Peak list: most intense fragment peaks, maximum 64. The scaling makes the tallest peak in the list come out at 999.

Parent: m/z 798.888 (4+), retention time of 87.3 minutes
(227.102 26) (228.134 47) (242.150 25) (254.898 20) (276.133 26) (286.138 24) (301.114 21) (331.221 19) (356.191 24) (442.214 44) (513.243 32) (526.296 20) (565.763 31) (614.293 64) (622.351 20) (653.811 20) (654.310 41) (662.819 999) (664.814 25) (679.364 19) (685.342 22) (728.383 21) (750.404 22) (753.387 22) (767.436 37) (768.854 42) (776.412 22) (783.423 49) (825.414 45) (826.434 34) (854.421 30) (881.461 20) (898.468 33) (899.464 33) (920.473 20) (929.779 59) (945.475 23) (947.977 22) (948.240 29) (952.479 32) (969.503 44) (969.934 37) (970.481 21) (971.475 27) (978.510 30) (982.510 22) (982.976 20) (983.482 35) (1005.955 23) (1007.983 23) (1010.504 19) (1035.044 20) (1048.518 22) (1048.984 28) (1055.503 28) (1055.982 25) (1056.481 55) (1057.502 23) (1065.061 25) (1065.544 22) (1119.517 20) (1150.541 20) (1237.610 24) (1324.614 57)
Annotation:
331.221 → y2
565.763 → y9++
614.293 → y10++
1324.614 → y11
662.819 → y11++
442.214 → y11+++
768.854 → y13++
969.934 → y17++
1055.982 → y19++
228.134 → b2
356.191 → b3
526.296 → b5
767.436 → b7
898.468 → b8
969.503 → b9
653.811 → y11-H2O++
654.310 → y11-NH3++
622.351 → b6-NH3
750.404 → b7-NH3
881.461 → b8-NH3
952.479 → b9-NH3
227.102 → int(EP)
242.150 → int(LQ)
899.464 → b8 13C
1056.481 → y19++ 13C
Ranked matches:
#1 NLQGLLQMAITAGSEEPDPPPEPMSEERR (confidence 90%)
Modifications: none; Formula: C134H218N38O48S2; Monoisotopic mass: 3191.5227 Da; Intensity explained: 64%; Bond coverage: 13 of 28; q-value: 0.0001; Protein's organism: Homo sapiens; Residues whose order the peaks leave open: N1-L2, G4-L5, L6-Q7, T11-A12, G13-E16, P17-D18, P21-E27

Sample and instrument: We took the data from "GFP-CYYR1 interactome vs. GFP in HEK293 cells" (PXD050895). The analysed material came from Homo sapiens. Conditions of this sample: strain: HEK293; material: cell lysate; extract: GFP-Trap affinity pull-down. enzyme=trypsin. MS/MS on Q Exactive HF-X, fragmentation by HCD.